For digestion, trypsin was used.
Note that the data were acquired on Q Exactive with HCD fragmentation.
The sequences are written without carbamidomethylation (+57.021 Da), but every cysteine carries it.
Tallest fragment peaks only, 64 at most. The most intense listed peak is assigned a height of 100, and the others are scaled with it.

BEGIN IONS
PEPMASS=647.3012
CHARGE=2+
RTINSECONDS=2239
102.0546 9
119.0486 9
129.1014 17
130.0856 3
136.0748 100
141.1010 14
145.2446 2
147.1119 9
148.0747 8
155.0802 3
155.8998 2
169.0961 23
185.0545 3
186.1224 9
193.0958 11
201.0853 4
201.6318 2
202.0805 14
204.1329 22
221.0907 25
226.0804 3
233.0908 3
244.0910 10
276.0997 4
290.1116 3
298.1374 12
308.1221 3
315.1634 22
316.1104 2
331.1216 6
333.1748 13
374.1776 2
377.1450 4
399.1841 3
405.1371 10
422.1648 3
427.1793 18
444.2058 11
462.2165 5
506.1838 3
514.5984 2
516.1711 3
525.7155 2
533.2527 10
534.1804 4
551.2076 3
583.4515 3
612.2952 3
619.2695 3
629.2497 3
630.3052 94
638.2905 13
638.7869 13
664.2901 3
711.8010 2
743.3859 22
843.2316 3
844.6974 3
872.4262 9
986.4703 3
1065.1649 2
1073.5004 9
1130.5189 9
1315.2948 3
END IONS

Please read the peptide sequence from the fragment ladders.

Precursor neutral mass is 1292.588 Da (m/z 647.3012, charge state 2+).

y fragments, read from the C-terminus, starting with one water and one proton (19.018):
y1 147.1119: +128.0941 = K
y2 204.1329: +57.0210 = G
y3 333.1748: +129.0419 = E
y4 462.2165: +129.0417 = E
y5 533.2527: +71.0362 = A
y6 630.3052: +97.0525 = P
y7 743.3859: +113.0807 = L/I
y8 872.4262: +129.0403 = E
y9 986.4703: +114.0441 = N
y10 1073.5004: +87.0301 = S
y11 1130.5189: +57.0185 = G
Last y -> MH+ (whole peptide): 163.08 = Y

From a start of one proton (1.007), the b ions read from the N-terminal end:
b2 221.0907: +220.0834 = a gap consistent with G + Y
b3 308.1221: +87.0314 = S
b4 422.1648: +114.0427 = N
b5 551.2076: +129.0428 = E
b6 664.2901: +113.0825 = L/I

Sequence matched: YGSNELPAEEGK (theoretical mass 1292.588 Da). Note that the steps do not separate L from I.

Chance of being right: 0.99
Marked peaks: 102.0546 -> imm E, 129.1014 -> y1-H2O, 130.0856 -> y1-NH3, 136.0748 -> imm Y, 141.1010 -> internal PA-CO, 147.1119 -> y1, 169.0961 -> internal PA, 186.1224 -> y2-H2O, 193.0958 -> a2, 201.0853 -> internal AE, 202.0805 -> internal SN, 204.1329 -> y2, 221.0907 -> b2, 226.0804 -> internal NE-H2O, 244.0910 -> internal NE, 290.1116 -> b3-H2O, 298.1374 -> internal PAE, 308.1221 -> b3, 315.1634 -> y3-H2O, 316.1104 -> internal EEG, 331.1216 -> internal SNE, 333.1748 -> y3, 405.1371 -> b4-NH3, 422.1648 -> b4, 427.1793 -> internal PAEE, 444.2058 -> y4-H2O, 462.2165 -> y4, 533.2527 -> y5, 534.1804 -> b5-NH3, 551.2076 -> b5, 612.2952 -> y6-H2O, 630.3052 -> y6, 638.2905 -> precursor-H2O^2, 638.7869 -> precursor-NH3^2, 664.2901 -> b6, 743.3859 -> y7, 872.4262 -> y8, 986.4703 -> y9, 1073.5004 -> y10, 1130.5189 -> y11